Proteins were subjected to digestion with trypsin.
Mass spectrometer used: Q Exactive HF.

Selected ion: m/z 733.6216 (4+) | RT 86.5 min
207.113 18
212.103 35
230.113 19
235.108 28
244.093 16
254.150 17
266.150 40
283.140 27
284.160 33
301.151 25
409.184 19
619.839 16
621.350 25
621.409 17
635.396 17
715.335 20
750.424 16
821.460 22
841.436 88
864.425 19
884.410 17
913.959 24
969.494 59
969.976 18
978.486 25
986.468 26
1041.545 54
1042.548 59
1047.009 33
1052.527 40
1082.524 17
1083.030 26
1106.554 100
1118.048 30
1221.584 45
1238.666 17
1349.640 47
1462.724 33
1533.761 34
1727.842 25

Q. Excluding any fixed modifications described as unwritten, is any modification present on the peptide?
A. Negative.

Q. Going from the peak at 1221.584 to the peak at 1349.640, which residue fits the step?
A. The observed gap, 128.056, agrees with the residue mass of glutamine (Q), 128.059.

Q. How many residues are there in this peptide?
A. Number of residues: 27.

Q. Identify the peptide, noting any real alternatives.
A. PSVAGTAIAAHEVGHAIQDHQGYWFLR
Confidence: 99%
Competing matches: n/a

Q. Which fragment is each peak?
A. y4 (621.350), y6 (841.436), y7 (969.494), y8 (1106.554), y9 (1221.584), y10 (1349.640), y11 (1462.724), y12 (1533.761), y14 (1727.842), y14(2+) (864.425), y15(2+) (913.959), y16(2+) (978.486), y17(2+) (1047.009), y18(2+) (1082.524), y19(2+) (1118.048), b3 (284.160), y16-NH3(2+) (969.976), b3-H2O (266.150), b10-H2O (821.460), internal AGT-H2O (212.103), internal AGT (230.113), internal QD (244.093), internal AGTA (301.151), internal AAHE (409.184), y18(2+) 13C (1083.030)

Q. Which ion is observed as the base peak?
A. The identity of the m/z 1106.554 peak is y8: the last 8 residues (HQGYWFLR), charge 1+.

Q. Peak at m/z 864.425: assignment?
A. Ion y14(2+) is the peak at m/z 864.425: the last 14 residues (GHAIQDHQGYWFLR), charge 2+.

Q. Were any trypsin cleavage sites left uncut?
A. Missed cleavages: none.

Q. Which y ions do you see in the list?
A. y4, y6, y7, y8, y9, y10, y11, y12, y14, y15, y16, y17, y18 and y19.